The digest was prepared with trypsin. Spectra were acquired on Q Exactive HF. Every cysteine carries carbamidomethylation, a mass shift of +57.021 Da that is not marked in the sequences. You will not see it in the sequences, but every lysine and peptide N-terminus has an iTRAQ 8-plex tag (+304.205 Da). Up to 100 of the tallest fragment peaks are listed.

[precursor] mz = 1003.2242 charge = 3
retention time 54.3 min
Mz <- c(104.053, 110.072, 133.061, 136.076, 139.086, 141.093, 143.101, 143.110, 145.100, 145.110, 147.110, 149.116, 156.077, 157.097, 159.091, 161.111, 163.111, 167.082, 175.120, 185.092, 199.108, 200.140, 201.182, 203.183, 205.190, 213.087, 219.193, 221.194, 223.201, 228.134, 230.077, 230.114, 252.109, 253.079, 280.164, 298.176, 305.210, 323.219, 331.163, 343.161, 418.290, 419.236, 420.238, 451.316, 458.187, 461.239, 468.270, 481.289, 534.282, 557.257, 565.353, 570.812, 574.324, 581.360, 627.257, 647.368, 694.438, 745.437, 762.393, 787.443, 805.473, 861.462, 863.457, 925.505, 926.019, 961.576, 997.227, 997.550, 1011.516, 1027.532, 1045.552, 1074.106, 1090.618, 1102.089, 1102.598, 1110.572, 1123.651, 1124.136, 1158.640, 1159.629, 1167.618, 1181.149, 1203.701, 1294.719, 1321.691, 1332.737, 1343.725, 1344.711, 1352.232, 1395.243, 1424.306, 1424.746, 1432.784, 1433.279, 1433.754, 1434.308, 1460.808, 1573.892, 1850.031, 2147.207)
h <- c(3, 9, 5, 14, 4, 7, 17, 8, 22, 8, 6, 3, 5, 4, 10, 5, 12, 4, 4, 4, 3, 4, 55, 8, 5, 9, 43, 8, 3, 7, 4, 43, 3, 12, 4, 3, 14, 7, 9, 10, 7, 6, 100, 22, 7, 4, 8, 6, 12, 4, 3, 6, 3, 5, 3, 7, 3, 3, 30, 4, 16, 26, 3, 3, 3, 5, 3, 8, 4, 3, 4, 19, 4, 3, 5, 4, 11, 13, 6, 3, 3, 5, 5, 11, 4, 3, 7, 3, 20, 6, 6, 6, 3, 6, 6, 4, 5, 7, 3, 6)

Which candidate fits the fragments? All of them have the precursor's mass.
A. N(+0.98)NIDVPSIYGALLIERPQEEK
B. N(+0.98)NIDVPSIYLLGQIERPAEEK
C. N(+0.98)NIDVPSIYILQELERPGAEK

C, N(+0.98)NIDVPSIYILQELERPGAEK. Compare the matched b and y ions: 19 for A, 19 for B and 26 for C.

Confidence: very high
Fragment ions: imm. Y = 136.076 | int(PSI-18) = 280.164 | int(PSI) = 298.176 | int(NID) = 343.161 | b1 = 420.238 | y1 = 451.316 | int(PSIY) = 461.239 | y6^2+ = 481.289 | b2 = 534.282 | int(PSIYI) = 574.324 | b3 = 647.368 | b4 = 762.393 | y11^2+ = 787.443 | y5 = 805.473 | b5 = 861.462 | y13^2+ = 925.505 | y6 = 961.576 | prec-18^3+ = 997.227 | prec-17^3+ = 997.550 | b7-18 = 1027.532 | b7 = 1045.552 | y16^2+ = 1074.106 | y7 = 1090.618 | b16^2+ = 1102.089 | b16^2+ isotope = 1102.598 | y17^2+ = 1123.651 | b8 = 1158.640 | y18^2+ = 1181.149 | y8 = 1203.701 | y20^2+ = 1294.719 | b9 = 1321.691 | y9 = 1332.737 | y10 = 1460.808 | y11 = 1573.892 | y13 = 1850.031 | y16 = 2147.207